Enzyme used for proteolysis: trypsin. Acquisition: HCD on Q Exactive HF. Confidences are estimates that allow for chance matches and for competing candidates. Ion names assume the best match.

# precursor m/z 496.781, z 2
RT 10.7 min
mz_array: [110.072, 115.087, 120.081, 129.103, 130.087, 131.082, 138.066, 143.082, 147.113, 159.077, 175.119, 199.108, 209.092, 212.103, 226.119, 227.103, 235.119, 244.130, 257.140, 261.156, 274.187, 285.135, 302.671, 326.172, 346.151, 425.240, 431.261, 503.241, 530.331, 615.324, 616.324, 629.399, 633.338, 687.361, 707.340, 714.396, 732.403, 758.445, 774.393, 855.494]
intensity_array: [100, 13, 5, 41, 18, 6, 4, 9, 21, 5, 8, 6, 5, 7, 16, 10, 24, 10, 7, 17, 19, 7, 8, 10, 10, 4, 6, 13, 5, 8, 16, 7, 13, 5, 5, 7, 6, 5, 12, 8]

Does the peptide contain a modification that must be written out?
No, none to report.

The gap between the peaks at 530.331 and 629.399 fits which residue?
For a gap of 99.068, the match is valine (V), with residue mass 99.068.

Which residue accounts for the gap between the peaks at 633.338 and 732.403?
The two peaks differ by 99.065; this matches valine (V), residue mass 99.068.

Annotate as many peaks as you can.
110.072 imm. H, 129.103 y1-H2O, 130.087 y1-NH3, 147.113 y1, 199.108 internal-PE-CO, 209.092 internal-PE-H2O, 227.103 internal-PE, 235.119 b2, 244.130 y2-NH3, 261.156 y2, 326.172 internal-PEV, 346.151 b3-H2O, 425.240 internal-PEVV, 431.261 y4, 530.331 y5, 615.324 b6-H2O, 629.399 y6, 633.338 b6, 714.396 b7-H2O, 732.403 b7, 758.445 y7, 855.494 y8

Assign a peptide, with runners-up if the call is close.
HPEVVAVNK
ID confidence: 99%

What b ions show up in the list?
b2, b6 and b7.

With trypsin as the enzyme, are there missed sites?
It has none.